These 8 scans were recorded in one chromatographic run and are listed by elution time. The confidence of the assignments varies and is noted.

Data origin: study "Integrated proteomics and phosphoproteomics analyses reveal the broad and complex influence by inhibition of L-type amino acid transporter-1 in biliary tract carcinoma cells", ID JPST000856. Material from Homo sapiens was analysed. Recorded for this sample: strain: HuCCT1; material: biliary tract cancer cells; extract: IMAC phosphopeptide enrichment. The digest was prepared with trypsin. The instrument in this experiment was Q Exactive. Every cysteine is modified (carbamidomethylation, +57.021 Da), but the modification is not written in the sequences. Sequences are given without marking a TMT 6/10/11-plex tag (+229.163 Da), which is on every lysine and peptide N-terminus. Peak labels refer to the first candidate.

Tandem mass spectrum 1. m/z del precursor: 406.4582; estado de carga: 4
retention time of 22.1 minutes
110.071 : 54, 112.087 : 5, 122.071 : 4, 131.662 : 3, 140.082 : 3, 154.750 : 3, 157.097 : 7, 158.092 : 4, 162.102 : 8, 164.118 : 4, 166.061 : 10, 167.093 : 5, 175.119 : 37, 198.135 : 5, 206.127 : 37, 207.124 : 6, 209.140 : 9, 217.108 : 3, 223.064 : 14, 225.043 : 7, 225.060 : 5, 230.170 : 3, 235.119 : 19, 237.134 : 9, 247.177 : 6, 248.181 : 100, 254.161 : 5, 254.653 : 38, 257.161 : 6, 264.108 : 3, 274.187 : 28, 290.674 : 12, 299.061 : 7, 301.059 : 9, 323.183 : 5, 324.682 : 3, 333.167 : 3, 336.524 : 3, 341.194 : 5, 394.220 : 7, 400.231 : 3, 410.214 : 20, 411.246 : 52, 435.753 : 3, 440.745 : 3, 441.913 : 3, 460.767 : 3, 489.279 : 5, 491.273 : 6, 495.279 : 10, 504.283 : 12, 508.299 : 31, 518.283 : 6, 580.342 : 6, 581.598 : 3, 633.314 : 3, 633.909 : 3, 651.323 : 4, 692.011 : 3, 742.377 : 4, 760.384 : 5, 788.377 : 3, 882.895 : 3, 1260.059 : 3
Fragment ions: {"110.071": "imm. H", "112.087": "imm. R-NH3", "158.092": "y1-NH3", "175.119": "y1", "206.127": "y3++", "207.124": "internal HP-CO", "209.140": "internal HV-CO", "230.170": "whole tag", "235.119": "internal HP", "237.134": "internal HV", "254.161": "internal PR", "254.653": "y4++", "257.161": "y2-NH3", "274.187": "y2", "323.183": "y5++", "341.194": "internal PRS", "394.220": "y3-NH3", "411.246": "y3", "440.745": "b7-H3PO4++", "491.273": "y4-NH3", "508.299": "y4"}
Interpretation: S[Phospho]PRSPSGHPHVR [40%] / SPRS[Phospho]PSGHPHVR [30%] / SPRSPS[Phospho]GHPHVR [20%]

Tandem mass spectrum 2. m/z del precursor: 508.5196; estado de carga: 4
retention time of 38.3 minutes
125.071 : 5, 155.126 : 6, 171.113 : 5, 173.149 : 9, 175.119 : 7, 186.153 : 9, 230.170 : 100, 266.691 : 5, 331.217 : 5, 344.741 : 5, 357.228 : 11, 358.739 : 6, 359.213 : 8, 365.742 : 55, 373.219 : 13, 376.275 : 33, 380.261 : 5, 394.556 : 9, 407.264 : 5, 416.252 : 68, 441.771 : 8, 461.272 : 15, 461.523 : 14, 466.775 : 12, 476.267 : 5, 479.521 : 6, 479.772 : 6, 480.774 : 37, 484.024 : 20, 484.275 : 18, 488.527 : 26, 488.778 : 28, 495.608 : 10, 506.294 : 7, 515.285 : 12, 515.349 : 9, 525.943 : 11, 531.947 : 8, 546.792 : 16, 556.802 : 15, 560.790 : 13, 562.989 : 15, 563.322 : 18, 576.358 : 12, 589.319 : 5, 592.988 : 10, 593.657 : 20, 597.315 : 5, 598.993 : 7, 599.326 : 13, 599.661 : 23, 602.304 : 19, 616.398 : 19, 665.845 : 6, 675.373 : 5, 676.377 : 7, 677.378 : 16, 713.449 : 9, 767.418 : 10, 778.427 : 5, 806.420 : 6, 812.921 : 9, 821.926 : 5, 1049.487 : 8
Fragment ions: {"230.170": "whole tag", "266.691": "y2++", "331.217": "a1", "357.228": "y4-NH3++", "358.739": "b2++", "359.213": "b1", "365.742": "y4++", "376.275": "y1", "407.264": "y5-H3PO4++", "416.252": "b3++", "480.774": "b4++", "484.024": "parent-H3PO4++++", "484.275": "parent-H3PO4++++ isotope", "515.349": "y2-NH3", "560.790": "b5++", "602.304": "b6-H3PO4++", "616.398": "y3-NH3", "713.449": "y4-NH3"}
Interpretation: EKDECT[Phospho]PTRK [99%]

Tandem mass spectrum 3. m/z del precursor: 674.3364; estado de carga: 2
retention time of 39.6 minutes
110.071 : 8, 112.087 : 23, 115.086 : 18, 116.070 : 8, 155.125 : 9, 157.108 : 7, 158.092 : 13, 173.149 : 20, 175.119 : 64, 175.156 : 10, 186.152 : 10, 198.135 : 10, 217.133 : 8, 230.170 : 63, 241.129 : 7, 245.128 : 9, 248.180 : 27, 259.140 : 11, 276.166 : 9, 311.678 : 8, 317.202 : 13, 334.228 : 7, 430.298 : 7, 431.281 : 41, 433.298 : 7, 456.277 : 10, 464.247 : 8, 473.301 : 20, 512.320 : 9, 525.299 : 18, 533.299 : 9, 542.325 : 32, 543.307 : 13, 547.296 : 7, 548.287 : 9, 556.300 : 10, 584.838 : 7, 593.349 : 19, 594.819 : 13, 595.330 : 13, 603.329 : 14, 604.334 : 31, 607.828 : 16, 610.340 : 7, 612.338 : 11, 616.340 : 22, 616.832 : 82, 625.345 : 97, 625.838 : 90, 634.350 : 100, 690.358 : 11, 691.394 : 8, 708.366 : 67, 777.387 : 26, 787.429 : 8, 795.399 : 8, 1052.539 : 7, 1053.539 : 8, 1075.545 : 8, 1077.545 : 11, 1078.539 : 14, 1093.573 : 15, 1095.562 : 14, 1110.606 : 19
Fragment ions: {"112.087": "imm. R-NH3", "157.108": "y1-H2O", "158.092": "y1-NH3", "175.119": "y1", "230.170": "whole tag", "259.140": "y2-NH3", "276.166": "y2", "317.202": "b1", "456.277": "b2-NH3", "464.247": "y4", "473.301": "b2", "542.325": "b3-H3PO4", "625.345": "parent-H3PO4++", "690.358": "y6-H2O", "708.366": "y6", "777.387": "y7-H3PO4"}
Interpretation: SRS[Phospho]PFSTTR [95%]

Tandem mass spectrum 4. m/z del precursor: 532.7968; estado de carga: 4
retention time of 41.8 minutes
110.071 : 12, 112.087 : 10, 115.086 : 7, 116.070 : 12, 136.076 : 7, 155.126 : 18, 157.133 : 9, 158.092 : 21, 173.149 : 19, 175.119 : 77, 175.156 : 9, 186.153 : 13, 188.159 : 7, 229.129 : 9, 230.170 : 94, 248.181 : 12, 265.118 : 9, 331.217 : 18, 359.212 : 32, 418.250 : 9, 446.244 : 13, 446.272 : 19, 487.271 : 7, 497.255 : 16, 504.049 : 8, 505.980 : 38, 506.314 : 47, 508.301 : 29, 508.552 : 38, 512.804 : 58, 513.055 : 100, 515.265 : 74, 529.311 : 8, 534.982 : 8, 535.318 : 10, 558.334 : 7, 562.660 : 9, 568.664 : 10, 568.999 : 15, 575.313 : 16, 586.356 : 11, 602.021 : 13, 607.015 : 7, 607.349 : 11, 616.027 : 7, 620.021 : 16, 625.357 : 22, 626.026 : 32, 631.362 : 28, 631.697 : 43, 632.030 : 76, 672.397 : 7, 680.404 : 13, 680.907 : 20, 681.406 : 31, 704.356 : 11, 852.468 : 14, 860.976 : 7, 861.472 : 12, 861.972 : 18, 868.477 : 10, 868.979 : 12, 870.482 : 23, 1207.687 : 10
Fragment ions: {"112.087": "imm. R-NH3", "158.092": "y1-NH3", "175.119": "y1", "229.129": "y2-NH3", "230.170": "whole tag", "331.217": "a1", "359.212": "b1", "418.250": "a2", "446.244": "b2", "446.272": "y4", "505.980": "y9+++", "506.314": "y9+++ isotope", "508.301": "parent-H3PO4++++", "508.552": "parent-H3PO4++++ isotope", "515.265": "b3-H3PO4", "575.313": "y5", "704.356": "y6"}
Interpretation: ESS[Phospho]PKKEETVAR [98%]

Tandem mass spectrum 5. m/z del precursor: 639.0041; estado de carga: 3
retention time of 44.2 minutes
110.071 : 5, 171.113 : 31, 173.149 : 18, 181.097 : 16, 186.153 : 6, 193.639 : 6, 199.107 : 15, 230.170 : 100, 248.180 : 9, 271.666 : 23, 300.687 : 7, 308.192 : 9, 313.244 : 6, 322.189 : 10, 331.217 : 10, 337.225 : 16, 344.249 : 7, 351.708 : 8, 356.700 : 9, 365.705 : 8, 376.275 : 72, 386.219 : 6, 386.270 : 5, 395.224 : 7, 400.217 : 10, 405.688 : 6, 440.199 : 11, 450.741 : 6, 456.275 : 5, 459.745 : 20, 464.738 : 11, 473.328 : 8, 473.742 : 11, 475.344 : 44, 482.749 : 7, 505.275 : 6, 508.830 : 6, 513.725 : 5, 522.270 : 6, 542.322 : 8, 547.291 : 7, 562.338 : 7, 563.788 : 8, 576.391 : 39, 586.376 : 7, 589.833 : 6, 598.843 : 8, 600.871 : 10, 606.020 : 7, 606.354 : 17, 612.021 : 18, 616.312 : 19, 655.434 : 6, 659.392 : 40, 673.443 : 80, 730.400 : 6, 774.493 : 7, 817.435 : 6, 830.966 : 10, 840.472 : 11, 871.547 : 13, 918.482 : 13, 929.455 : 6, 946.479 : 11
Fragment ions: {"171.113": "internal PT-CO", "181.097": "internal PT-H2O", "193.639": "b1++", "199.107": "internal PT", "230.170": "whole tag", "271.666": "b3-H3PO4++", "322.189": "b4-H3PO4++", "337.225": "y4++", "365.705": "b5-H3PO4++", "376.275": "y1", "386.270": "b1", "405.688": "b5-H2O++", "456.275": "b2-NH3", "473.742": "b7-H3PO4++", "475.344": "y2", "513.725": "b7-H2O++", "522.270": "b8-H3PO4++", "542.322": "b3-H3PO4", "576.391": "y3", "655.434": "y4-H2O", "673.443": "y4", "730.400": "b5-H3PO4", "774.493": "y5", "817.435": "b6-H3PO4", "871.547": "y6", "946.479": "b7-H3PO4"}
Interpretation: RSS[Phospho]TSSEPTPTVK [85%] / RS[Phospho]STSSEPTPTVK [10%]

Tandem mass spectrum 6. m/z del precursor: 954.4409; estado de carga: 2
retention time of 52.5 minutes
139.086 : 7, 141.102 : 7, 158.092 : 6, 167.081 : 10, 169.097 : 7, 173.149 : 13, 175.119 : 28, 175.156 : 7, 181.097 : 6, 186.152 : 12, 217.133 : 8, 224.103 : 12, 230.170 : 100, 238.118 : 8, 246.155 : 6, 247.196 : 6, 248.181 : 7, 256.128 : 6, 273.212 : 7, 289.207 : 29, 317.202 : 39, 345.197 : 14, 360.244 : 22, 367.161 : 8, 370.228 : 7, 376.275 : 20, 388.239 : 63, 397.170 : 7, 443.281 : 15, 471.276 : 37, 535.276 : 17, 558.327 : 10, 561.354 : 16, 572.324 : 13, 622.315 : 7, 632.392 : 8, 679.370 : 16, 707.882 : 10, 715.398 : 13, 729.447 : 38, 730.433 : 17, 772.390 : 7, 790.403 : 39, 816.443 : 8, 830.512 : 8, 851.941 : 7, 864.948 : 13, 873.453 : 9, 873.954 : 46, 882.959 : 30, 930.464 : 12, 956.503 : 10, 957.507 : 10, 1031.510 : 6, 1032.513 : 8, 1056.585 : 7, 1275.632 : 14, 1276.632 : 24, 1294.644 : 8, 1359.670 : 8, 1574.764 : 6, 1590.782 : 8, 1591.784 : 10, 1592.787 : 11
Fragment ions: {"158.092": "y1-NH3", "175.119": "y1", "230.170": "whole tag", "238.118": "internal PAS-H2O", "246.155": "y2", "256.128": "internal PAS", "289.207": "a1", "317.202": "b1", "360.244": "a2", "370.228": "b2-H2O", "388.239": "b2", "471.276": "b3-CH4SO", "535.276": "b3", "622.315": "y6", "715.398": "b5-CH4SO", "772.390": "y8-H2O", "790.403": "y8", "816.443": "b6-CH4SO", "930.464": "y10-H3PO4", "1031.510": "y11-H3PO4", "1032.513": "y11-H3PO4 isotope", "1275.632": "b11-H3PO4"}
Interpretation: SAM[Oxidation]PFTAS[Phospho]PASSTTAR [90%] / SAM[Oxidation]PFT[Phospho]ASPASSTTAR [5%]

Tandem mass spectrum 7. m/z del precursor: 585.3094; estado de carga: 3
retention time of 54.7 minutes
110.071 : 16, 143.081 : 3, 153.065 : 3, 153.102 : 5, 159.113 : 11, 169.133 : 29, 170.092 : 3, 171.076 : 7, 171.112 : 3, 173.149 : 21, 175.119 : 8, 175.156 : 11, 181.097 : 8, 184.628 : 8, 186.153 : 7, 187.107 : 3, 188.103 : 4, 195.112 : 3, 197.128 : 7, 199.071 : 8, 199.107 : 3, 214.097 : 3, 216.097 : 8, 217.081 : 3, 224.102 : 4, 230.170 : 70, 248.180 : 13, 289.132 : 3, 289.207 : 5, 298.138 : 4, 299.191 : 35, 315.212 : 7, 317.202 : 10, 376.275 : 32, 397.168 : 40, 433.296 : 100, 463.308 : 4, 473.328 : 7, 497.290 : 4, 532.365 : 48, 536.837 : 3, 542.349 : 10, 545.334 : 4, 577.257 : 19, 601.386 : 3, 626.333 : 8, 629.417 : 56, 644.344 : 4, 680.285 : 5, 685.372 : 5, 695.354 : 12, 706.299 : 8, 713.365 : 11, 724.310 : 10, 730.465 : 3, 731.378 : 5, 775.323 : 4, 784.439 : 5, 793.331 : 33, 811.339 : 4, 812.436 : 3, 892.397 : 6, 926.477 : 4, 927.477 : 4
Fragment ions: {"159.113": "internal SV-CO", "169.133": "internal PV-CO", "171.112": "internal PT-CO", "181.097": "internal PT-H2O", "187.107": "internal SV", "188.103": "internal NT-CO", "197.128": "internal PV", "199.071": "internal ES-H2O", "199.107": "internal PT", "216.097": "internal NT", "217.081": "internal ES", "230.170": "whole tag", "315.212": "y4++", "376.275": "y1", "397.168": "b1", "433.296": "y2", "497.290": "b3-H3PO4", "532.365": "y3", "577.257": "b3-H2O", "626.333": "b4-H3PO4", "629.417": "y4", "706.299": "b4-H2O", "713.365": "b5-H3PO4", "724.310": "b4", "730.465": "y5", "793.331": "b5-H2O", "811.339": "b5", "812.436": "b6-H3PO4", "892.397": "b6-H2O", "926.477": "b7-H3PO4", "927.477": "b7-H3PO4 isotope"}
Interpretation: S[Phospho]PTESVNTPVGK [98%]

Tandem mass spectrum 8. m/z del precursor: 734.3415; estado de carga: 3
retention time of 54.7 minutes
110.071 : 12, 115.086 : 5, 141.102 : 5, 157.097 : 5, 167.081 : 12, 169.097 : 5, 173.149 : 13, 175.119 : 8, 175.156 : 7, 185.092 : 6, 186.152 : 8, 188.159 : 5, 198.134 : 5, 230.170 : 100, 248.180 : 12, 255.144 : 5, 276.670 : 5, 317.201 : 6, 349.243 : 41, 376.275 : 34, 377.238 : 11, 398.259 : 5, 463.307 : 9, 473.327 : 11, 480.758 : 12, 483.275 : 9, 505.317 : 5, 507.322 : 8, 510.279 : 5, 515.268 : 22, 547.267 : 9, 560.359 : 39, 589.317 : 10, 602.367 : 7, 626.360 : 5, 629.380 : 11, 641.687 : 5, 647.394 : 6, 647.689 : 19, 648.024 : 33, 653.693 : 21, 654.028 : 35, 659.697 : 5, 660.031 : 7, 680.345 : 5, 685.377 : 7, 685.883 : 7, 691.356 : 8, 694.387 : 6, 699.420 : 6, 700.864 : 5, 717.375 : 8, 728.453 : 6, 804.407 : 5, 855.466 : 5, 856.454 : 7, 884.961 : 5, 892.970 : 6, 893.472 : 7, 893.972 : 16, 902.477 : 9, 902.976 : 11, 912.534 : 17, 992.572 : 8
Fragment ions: {"230.170": "whole tag", "349.243": "a1", "376.275": "y1", "377.238": "b1", "463.307": "y2", "547.267": "b7-H3PO4++", "560.359": "y3", "589.317": "b3-CH4SO", "629.380": "y4-H3PO4", "717.375": "b4-CH4SO", "728.453": "y5-H3PO4", "804.407": "b5-CH4SO", "912.534": "y7-H3PO4"}
Interpretation: FM[Oxidation]EQSRS[Phospho]PSVS[Phospho]PSK [60%] / FM[Oxidation]EQS[Phospho]RSPSVS[Phospho]PSK [15%] / FM[Oxidation]EQSRS[Phospho]PS[Phospho]VSPSK [15%]